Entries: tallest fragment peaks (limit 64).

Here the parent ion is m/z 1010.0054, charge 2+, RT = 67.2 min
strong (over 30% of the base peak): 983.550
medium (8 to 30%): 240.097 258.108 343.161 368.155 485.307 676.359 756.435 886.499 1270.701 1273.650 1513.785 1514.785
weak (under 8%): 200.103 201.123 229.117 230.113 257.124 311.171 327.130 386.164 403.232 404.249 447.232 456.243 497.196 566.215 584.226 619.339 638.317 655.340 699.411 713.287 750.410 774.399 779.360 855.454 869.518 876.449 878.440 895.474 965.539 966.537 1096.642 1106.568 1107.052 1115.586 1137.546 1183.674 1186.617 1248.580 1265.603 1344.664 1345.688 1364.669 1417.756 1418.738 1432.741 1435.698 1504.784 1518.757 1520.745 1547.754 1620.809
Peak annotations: {"201.123": "SL internal", "230.113": "a2", "240.097": "b2-H2O", "257.124": "QQ internal", "258.108": "b2", "368.155": "b3-H2O", "386.164": "b3", "404.249": "y4", "497.196": "b4-H2O", "584.226": "b5-H2O", "619.339": "y6", "676.359": "y7", "886.499": "y9", "965.539": "y10-H2O", "966.537": "y10-NH3", "983.550": "y10", "1096.642": "y11", "1183.674": "y12", "1270.701": "y13", "1417.756": "y14", "1504.784": "y15"}
Candidate sequences:
  EQQESFSSLPPLGSQGLSK (very high, 99%)
Mods: none
Elemental formula: C87H139N23O32
Calculated monoisotopic mass: 2017.9956 Da
Precursor mass error: +0.3 ppm
Share of listed intensity explained: 46%
Bond coverage: 12 of 18
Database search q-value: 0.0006
From protein: Microtubule cross-linking factor 2 (MTCL2, O94964)
Species: Homo sapiens
Neutral mass: 2017.996 Da
Order taken from the database: E1-Q2, P11-L12, S14-Q15, G16-K19

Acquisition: Derived from Homo sapiens. Sample conditions: strain: RPTEC/TERT1; material: renal proximal tubular epithelial cells; genotype: APEX2 only; extract: streptavidin enrichment of biotinylated proteins. The protease here was trypsin. Spectra were acquired on Q Exactive.